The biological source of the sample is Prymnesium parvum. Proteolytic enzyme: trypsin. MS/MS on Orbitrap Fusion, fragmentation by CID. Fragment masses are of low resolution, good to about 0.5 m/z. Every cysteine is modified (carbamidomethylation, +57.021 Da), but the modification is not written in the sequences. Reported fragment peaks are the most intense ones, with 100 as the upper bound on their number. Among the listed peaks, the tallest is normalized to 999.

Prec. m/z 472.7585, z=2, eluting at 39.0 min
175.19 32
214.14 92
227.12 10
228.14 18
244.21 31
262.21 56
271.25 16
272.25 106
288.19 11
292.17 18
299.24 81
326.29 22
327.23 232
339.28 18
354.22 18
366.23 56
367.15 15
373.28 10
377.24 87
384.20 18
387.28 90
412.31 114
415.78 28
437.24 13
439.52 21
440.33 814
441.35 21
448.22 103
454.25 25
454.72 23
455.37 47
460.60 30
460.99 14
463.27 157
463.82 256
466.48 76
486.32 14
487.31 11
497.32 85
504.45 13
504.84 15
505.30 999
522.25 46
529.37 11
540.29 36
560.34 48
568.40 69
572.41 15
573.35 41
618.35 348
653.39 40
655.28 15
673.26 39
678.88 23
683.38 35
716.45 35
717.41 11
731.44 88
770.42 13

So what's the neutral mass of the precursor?
The m/z less the proton mass (1.00728), all multiplied by 2, is 943.502 Da.

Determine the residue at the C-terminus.
R, arginine.

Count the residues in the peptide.
Residue count: 10.

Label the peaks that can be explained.
175.19  y1
214.14  b3
262.21  y2
299.24  a4
327.23  b4
366.23  y7++
377.24  y3
412.31  a5
415.78  y8++
440.33  b5
441.35  b5 isotope
448.22  y4
463.82  precursor-H2O++
497.32  b6
505.30  y5
568.40  b7
618.35  y6
683.38  b8
731.44  y7

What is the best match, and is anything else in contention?
GGVILGADSR, probability 0.99

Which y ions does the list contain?
y1, y2, y3, y4, y5, y6, y7 and y8.

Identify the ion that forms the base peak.
m/z 505.30 is due to y5, that is, the last 5 residues (GADSR), charge 1+.